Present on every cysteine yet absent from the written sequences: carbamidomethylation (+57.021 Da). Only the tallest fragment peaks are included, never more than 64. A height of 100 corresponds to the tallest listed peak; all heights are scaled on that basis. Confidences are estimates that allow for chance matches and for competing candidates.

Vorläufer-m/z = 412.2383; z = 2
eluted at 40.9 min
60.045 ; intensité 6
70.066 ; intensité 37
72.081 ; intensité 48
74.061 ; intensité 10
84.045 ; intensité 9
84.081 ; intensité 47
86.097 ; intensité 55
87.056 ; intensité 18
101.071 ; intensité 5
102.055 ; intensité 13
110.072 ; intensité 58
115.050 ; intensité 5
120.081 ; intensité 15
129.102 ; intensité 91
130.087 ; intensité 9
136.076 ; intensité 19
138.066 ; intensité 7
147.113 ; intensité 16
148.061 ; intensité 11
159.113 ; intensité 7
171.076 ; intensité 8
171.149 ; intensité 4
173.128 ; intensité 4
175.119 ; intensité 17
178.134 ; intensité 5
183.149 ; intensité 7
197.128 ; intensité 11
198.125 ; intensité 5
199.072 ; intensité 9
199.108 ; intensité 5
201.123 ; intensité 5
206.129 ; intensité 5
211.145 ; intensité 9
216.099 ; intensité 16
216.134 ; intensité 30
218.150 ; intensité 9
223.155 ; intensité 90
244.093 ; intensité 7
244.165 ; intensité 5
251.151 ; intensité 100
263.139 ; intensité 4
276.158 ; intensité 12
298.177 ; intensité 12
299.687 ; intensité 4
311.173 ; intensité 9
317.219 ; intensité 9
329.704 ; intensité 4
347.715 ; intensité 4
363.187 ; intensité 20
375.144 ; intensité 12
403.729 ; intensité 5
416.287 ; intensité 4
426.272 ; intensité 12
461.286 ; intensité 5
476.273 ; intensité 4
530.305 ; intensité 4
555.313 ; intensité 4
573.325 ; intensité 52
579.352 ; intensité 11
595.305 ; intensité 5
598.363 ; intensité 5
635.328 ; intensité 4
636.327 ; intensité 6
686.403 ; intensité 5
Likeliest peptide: HLPLSKE
Confidence: 0.90
Other possibilities: HLPSLEK, 0.05
The fragments do not clearly separate these candidates.
Elemental formula: C37H62N10O11 | Theoretical neutral mass: 822.4600 Da | Mass error: +2.5 ppm | Bond coverage: 6 of 6 | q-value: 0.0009 | Protein match: Ribosomal RNA processing protein 36 homolog (RRP36, Q96EU6) | Residues: 253-259 | Species: Homo sapiens | Observed mass: 822.462 Da
Interpreted peaks for the leading candidate:
mz,ion
148.06,y1
276.16,y2
363.19,y3
476.27,y4
573.33,y5
686.40,y6
251.15,b2
461.29,b4
555.31,y5-H2O
530.31,b5-H2O
329.70,b6-H2O++
223.16,a2
403.73,p-NH3++
173.13,internal LS-CO
183.15,internal LP-CO
198.13,internal SK-H2O
201.12,internal LS
211.15,internal LP
216.13,internal SK
298.18,internal PLS
426.27,internal PLSK
60.05,Imm-S
70.07,Imm-P
84.05,Imm-E-H2O
84.08,Imm-K-NH3
86.10,Imm-L/I
102.06,Imm-E
110.07,Imm-H

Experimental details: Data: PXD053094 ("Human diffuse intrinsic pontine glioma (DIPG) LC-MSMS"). Sample species: Homo sapiens. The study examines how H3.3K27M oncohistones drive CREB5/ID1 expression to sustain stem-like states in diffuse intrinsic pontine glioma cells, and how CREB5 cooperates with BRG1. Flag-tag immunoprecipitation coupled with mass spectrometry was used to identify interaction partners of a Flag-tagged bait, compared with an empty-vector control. Sample conditions: material: anti-Flag immunoprecipitate from whole-cell lysate; extract: Flag affinity pull-down, SDS-PAGE gel bands. The peptides result from digestion with trypsin. Acquired on Q Exactive HF with HCD.